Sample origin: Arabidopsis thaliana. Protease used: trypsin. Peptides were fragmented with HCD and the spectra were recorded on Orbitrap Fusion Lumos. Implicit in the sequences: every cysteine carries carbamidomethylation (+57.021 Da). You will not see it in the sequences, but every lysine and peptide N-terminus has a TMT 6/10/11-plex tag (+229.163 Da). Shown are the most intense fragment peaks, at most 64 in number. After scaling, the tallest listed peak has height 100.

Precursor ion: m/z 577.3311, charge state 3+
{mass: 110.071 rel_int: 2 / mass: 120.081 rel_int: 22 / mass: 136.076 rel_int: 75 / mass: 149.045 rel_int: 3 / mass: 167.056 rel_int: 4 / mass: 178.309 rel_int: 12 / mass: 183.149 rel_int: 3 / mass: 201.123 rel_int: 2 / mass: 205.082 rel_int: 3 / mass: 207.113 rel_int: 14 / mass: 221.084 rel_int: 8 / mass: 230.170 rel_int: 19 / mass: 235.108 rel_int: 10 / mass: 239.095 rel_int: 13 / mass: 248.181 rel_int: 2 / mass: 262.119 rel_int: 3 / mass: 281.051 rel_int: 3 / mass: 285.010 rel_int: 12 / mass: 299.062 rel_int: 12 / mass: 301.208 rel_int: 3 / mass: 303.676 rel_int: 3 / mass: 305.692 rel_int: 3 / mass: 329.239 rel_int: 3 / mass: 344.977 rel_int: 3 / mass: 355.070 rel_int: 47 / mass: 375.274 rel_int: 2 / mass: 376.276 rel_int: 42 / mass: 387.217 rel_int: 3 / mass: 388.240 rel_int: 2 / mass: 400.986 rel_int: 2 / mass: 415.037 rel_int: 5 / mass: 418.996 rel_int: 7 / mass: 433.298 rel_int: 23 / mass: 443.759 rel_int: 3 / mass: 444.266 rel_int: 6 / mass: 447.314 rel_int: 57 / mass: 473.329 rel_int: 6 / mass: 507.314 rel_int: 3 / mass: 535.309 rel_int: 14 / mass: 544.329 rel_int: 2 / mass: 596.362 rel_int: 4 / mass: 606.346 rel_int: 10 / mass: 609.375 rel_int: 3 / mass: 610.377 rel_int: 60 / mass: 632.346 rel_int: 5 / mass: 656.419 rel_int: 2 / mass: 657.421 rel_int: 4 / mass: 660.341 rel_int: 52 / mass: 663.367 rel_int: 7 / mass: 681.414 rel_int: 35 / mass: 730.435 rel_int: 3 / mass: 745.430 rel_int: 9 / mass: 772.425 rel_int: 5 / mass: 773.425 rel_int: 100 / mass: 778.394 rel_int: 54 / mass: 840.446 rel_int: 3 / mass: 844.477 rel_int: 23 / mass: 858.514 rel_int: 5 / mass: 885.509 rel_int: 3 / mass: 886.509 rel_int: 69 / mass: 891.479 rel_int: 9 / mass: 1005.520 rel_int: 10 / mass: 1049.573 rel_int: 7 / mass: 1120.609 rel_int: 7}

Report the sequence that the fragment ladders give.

The neutral mass of the precursor (m/z 577.3311, 3+) is 1728.971 Da.

y ladder as read from the C-terminus, with water plus a proton (19.018) as the base:
y1 376.276: +357.258 = K(+229.16)
y2 447.314: +71.038 = A
y3 610.377: +163.063 = Y
y4 681.414: +71.037 = A
y5 844.477: +163.063 = Y
Step from the last y ion to MH+: 885.50 = a stretch that the mass alone does not identify

b series, N-terminal end first, starting from the mass of a proton (1.007):
b1 329.239: +328.232 = V with the terminal +229.16
b2 444.266: +115.027 = D
b4 660.341: +216.075 = a gap that could be D + T, or E + S
b5 773.425: +113.084 = L/I
b6 886.509: +113.084 = L/I
b7 1049.573: +163.064 = Y
b8 1120.609: +71.036 = A
Final b -> MH+ less water: 591.36 = a stretch that the mass alone does not identify

Sequence with mass gaps: VD{216.075}LLYAYAK. Leu and Ile weigh the same, so both are written L.

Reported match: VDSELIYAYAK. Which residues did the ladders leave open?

216.075 = SE (calculated 216.075)
The peptide's calculated mass is 1728.970 Da.

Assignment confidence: very high
Marked peaks: 773.425 = b5+; 136.076 = Imm-Y; 886.509 = b6+; 610.377 = y3+; 447.314 = y2+; 660.341 = b4+; 376.276 = y1+; 681.414 = y4+; 844.477 = y5+; 230.170 = cleaved tag; 207.113 = YA-CO internal; 235.108 = YA internal; 745.430 = a5+; 1049.573 = b7+; 1120.609 = b8+; 444.266 = b2+; 858.514 = a6+; 632.346 = a4+; 329.239 = b1+; 305.692 = y3++